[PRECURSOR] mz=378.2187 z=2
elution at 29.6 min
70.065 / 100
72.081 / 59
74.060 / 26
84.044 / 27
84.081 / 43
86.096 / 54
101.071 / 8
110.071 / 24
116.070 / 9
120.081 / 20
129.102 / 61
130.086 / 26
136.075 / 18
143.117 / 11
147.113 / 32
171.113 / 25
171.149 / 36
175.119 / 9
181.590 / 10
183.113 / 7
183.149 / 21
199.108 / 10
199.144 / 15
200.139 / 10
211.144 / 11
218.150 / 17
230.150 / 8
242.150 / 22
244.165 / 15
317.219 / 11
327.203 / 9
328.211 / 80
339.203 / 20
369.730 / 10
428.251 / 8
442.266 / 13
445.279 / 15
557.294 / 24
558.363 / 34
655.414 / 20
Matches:
1. VVDPTKP | 95%
Modified residues: none | Molecular formula: C34H58N8O11 | Calculated monoisotopic mass: 754.4225 Da | Precursor mass error: +0.5 ppm | Matched intensity: 36% | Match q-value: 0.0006 | Organism: Homo sapiens | Precursor neutral mass: 754.423 Da
Fragment matches: 70.065 imm P | 72.081 imm V | 74.060 imm T | 84.081 imm K-NH3 | 116.070 y1 | 171.149 a2 | 199.144 b2 | 244.165 y2 | 327.203 y3-H2O | 442.266 y4 | 557.294 y5

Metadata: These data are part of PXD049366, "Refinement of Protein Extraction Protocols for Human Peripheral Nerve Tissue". The sample was sourced from Homo sapiens. Sample details: material: sural nerve tissue, fresh frozen; extract: RIPA buffer then 8 M urea, Bullet Blender; dose: 10000 µg tissue. The digest was prepared with trypsin. Data were collected with HCD fragmentation on Orbitrap Eclipse.